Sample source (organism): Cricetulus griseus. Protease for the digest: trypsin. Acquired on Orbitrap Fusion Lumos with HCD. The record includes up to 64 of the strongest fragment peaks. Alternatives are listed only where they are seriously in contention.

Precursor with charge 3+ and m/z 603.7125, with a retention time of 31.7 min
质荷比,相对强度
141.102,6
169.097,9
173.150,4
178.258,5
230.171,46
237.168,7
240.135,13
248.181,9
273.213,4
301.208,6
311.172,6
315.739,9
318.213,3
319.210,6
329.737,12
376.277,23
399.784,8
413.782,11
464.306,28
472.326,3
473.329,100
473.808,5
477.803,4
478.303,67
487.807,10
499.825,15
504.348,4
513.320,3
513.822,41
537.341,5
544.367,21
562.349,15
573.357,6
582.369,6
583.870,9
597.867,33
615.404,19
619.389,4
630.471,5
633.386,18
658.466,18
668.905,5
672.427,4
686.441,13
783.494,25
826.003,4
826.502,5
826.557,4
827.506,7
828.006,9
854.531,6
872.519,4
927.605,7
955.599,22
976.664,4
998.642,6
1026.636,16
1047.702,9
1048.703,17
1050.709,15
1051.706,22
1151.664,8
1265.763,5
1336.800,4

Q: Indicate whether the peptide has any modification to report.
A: Yes, the peptide bears a TMT 6/10/11-plex tag on the N-terminus, a TMT 6/10/11-plex tag on K2 and a TMT 6/10/11-plex tag on K12.

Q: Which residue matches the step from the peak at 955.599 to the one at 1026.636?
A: With a residue mass of 71.037, alanine (A) matches the gap of 71.037.

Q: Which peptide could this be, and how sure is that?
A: {"(+229.16)-AK(+229.16)PAEAPAAAPK(+229.16)": "99%"}

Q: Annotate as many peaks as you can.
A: 473.329 is y_2, 478.303 is b_5++, 230.171 is whole tag, 513.822 is b_6++, 597.867 is b_8++, 783.494 is y_6, 376.277 is y_1, 955.599 is b_5, 544.367 is y_3, 615.404 is y_4, 658.466 is b_2, 633.386 is b_9++, 1026.636 is b_6, 562.349 is b_7++, 686.441 is y_5, 240.135 is internal APA, 329.737 is b_2++, 413.782 is b_4++, 169.097 is internal PA, 1151.664 is y_10, 927.605 is a_5, 237.168 is y_2++, 998.642 is a_6, 311.172 is internal APAA, 854.531 is y_7, 141.102 is internal PA-CO, 301.208 is b_1, 630.471 is a_2, 668.905 is b_10++, 1265.763 is b_9, 1336.800 is b_10, 273.213 is a_1, 826.557 is b_4

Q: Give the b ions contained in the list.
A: b1, b2, b4, b5, b6, b7, b8, b9 and b10.

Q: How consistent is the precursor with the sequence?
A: The error is +1.6 ppm relative to the theoretical m/z of 603.7116.

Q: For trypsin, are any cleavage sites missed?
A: Count: 0.